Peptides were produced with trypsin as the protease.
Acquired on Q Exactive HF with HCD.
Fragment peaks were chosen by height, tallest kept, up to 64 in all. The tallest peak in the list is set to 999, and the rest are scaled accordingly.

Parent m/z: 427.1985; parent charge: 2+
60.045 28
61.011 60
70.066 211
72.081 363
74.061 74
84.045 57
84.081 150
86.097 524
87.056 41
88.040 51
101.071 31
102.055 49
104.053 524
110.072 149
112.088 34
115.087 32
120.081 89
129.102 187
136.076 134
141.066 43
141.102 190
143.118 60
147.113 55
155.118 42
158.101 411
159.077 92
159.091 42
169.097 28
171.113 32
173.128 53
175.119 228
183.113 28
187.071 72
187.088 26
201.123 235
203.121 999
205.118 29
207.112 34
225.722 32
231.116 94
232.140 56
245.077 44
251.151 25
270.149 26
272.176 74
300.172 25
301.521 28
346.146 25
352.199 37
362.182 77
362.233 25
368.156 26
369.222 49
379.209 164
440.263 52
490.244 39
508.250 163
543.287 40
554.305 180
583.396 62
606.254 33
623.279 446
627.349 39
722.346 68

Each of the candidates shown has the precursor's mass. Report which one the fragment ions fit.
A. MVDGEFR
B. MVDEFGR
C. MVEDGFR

Answer: B
b and y ions matched in the spectrum: 6 for A, 8 for B and 5 for C.

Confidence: secure, 99%
Labelled peaks:
  175.12 y1
  232.14 y2
  379.21 y3
  508.25 y4
  623.28 y5
  722.35 y6
  231.12 b2
  346.15 b3
  362.18 y3-NH3
  490.24 y4-H2O
  606.25 y5-NH3
  203.12 a2
  245.08 internal-DE
  72.08 Imm-V
  84.05 Imm-E-H2O
  88.04 Imm-D
  102.06 Imm-E
  104.05 Imm-M
  112.09 Imm-R-NH3
  120.08 Imm-F